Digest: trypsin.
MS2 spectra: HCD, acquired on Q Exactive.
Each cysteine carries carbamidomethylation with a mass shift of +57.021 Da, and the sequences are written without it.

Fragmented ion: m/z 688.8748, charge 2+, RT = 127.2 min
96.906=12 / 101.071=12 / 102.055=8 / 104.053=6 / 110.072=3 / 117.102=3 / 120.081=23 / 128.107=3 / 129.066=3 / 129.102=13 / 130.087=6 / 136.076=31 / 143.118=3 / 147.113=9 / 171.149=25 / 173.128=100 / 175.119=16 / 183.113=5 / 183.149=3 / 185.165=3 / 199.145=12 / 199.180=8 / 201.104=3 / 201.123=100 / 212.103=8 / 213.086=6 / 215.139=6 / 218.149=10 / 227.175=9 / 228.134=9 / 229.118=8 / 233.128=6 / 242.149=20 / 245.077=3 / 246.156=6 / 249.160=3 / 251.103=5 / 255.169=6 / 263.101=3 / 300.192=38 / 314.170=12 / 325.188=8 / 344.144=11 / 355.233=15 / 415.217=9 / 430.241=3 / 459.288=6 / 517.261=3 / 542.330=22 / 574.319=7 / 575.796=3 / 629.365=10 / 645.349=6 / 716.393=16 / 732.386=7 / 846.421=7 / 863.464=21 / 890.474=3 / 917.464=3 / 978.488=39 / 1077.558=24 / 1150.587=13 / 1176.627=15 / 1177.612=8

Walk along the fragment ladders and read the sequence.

With m/z 688.8748 and charge 2+, the precursor has a neutral mass of 1375.735 Da.

Here is the y series, read from the C-terminus and starting from water plus a proton (19.018):
y1 147.113: +128.095 = K
y2 218.149: +71.036 = A
y? 542.330: +324.181 = unidentified residues
y? 629.365: +87.035 = S
y? 716.393: +87.028 = S
y? 863.464: +147.071 = F
y? 978.488: +115.024 = D
y? 1077.558: +99.070 = V
y? 1176.627: +99.069 = V
Remaining mass between the last y ion and MH+: 200.12 = tentatively L/I + S, or T + V, order unknown

b series, reading in from the N-terminus, initial value a proton (1.007):
b2 201.123: +200.116 = tentatively L/I + S, or T + V, order unknown
b3 300.192: +99.069 = V

These steps get as far as [gap 200.116]VVDFSS[gap 324.181]AK, leaving the gaps open.

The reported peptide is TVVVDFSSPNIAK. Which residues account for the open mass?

200.116 Da is TV, whose residues add up to 200.116.
324.181 Da is PNI, whose residues add up to 324.180.
Whole peptide: calculated 1375.735 Da, measured 1375.735.

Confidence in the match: very high
Identified fragments: b2 = 201.123; a2 = 173.128; y9 = 978.488; b3 = 300.192; VV-CO internal = 171.149; y10 = 1077.558; imm. F = 120.081; y5 = 542.330; y8 = 863.464; y7 = 716.393; y11 = 1176.627; y1-H2O = 129.102; VVD internal = 314.170; VV internal = 199.145; y6 = 629.365; y2 = 218.149; y1 = 147.113; NI internal = 228.134; PN internal = 212.103; PNI internal = 325.188; y1-NH3 = 130.087; b2-H2O = 183.113; DF internal = 263.101